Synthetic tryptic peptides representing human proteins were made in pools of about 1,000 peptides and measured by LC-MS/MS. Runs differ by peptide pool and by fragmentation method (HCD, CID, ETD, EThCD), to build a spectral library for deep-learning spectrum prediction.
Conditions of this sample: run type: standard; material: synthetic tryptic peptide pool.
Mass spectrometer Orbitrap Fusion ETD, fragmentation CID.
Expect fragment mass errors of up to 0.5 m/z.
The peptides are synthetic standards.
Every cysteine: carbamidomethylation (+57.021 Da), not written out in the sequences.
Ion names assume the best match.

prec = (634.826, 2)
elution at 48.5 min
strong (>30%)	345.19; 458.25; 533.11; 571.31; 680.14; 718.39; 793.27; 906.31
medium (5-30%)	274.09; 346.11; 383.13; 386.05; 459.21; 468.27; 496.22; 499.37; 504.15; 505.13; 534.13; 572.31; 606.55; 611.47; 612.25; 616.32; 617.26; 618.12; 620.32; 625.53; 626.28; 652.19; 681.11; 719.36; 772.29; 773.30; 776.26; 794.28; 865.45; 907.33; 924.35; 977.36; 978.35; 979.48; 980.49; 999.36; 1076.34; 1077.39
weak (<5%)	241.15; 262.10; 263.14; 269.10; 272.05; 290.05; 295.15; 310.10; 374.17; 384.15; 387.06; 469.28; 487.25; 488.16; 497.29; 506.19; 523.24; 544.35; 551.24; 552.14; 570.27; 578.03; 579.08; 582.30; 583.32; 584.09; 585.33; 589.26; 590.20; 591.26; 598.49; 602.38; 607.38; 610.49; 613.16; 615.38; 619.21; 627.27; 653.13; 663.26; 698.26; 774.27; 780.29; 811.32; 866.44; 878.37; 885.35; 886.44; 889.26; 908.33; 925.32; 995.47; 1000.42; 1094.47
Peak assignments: y2 +VR at 274.09, y3 +A at 345.19, y4 +I at 458.25, y5 +L at 571.31, y6 +F at 718.39, y7 +F at 865.45, y8 +N at 979.48, y9^2 +C at 570.27, b2 +EC at 290.05, b4 +NF at 551.24, b6 +FL at 811.32, b7 +I at 924.35, b8 +A at 995.47, b9 +V at 1094.47, b2-18 at 272.05, b3-18 at 386.05, b4-18 at 533.11, b5-18 at 680.14, b6-18 at 793.27, b7-18 at 906.31, b8-18 at 977.36, a2 at 262.10, y4+i at 459.21, b4+i at 552.14, y5+i at 572.31, b5-18+i at 681.11, y6+i at 719.36, y7+i at 866.44, b7+i at 925.32, y8+i at 980.49
Shortlist:
#1 ECNFFLIAVR, probability 0.99
Mods: only the fixed ones
Share of listed intensity explained: 60%
Cleavages seen: 9 of 9
Precursor neutral mass: 1267.637 Da
Order not shown by the fragments: none